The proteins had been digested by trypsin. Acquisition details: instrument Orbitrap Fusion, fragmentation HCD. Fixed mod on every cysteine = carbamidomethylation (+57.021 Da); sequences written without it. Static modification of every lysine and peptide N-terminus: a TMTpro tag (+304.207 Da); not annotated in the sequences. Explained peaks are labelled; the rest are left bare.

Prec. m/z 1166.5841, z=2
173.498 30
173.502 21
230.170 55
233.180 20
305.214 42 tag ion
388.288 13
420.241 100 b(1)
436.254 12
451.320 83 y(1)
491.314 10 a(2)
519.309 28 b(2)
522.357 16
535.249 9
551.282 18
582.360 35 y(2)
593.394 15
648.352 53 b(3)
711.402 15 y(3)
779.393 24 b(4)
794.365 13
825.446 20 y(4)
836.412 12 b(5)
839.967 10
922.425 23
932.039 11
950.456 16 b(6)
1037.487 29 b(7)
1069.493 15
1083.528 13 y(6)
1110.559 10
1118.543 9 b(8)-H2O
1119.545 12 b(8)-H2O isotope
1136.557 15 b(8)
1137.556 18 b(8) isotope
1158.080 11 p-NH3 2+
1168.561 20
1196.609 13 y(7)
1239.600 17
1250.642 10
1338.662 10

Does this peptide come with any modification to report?
No.

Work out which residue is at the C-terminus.
Residue: lysine (K).

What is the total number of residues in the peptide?
The peptide has 15 residues.

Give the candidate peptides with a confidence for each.
DVEMGNSVIEENEMK 0.99

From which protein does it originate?
Excitatory amino acid transporter 1 (Slc1a3, P24942), residues 506 to 520.

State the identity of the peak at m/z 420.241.
m/z 420.241 represents b(1), namely the first residue (D), charge 1+.